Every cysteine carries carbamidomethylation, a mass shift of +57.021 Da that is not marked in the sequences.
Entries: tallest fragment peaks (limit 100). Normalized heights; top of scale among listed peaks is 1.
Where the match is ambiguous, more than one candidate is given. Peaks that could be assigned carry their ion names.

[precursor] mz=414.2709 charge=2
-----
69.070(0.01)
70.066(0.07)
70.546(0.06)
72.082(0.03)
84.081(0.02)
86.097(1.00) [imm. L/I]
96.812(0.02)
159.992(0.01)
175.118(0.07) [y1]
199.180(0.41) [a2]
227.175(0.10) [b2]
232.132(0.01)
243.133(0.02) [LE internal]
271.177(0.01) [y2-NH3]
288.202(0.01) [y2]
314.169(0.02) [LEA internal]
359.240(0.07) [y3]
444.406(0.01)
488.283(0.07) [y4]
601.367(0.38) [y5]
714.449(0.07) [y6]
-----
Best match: IILEALR, almost certain
Formula: C38H70N10O10 | Monoisotopic mass: 826.5276 Da | Mass error: -0.5 ppm | Share of listed intensity explained: 90% | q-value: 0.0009 | Source protein: Secretogranin-2 (SCG2, P13521) | Protein positions: 113-119 | Organism: Homo sapiens | Stretches of unproven order: none

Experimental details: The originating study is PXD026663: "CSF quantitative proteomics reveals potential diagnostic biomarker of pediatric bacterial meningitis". The sample was prepared from Homo sapiens. Sample details: material: cerebrospinal fluid. Peptides were produced with trypsin as the protease. MS/MS acquired on Q Exactive. The peak lists were processed by MaxQuant, which moves fragments of known charge to their 1+ m/z.